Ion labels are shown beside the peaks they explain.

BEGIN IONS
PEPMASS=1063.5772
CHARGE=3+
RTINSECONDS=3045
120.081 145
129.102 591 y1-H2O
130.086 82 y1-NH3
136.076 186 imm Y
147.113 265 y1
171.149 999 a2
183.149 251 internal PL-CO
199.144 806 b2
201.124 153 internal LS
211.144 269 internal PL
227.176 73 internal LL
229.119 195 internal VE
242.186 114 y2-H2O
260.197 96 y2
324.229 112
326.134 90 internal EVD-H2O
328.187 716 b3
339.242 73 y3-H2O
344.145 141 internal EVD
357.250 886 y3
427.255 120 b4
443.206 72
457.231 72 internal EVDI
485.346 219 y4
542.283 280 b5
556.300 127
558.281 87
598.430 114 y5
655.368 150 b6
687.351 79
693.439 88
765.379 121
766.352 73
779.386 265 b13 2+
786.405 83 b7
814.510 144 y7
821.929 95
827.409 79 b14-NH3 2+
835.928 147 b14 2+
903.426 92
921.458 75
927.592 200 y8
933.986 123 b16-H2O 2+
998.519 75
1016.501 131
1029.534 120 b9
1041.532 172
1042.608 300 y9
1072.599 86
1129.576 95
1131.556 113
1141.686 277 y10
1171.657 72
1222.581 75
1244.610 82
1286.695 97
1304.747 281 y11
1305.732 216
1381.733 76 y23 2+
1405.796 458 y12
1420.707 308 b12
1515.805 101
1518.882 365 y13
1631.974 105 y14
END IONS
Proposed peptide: VVEVDIMKDYIDHLLTYVDLSELKPLK
Confidence: 0.99
Mods: none | Mass error: +0.2 ppm | Matched intensity: 81% | Bonds covered: 21 of 26 | Stretches of unproven order: K8-D9, Y10-D12, S21-E22

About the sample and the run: Proteolysis: trypsin. For these measurements the instrument was Q Exactive HF and fragmentation was done by HCD.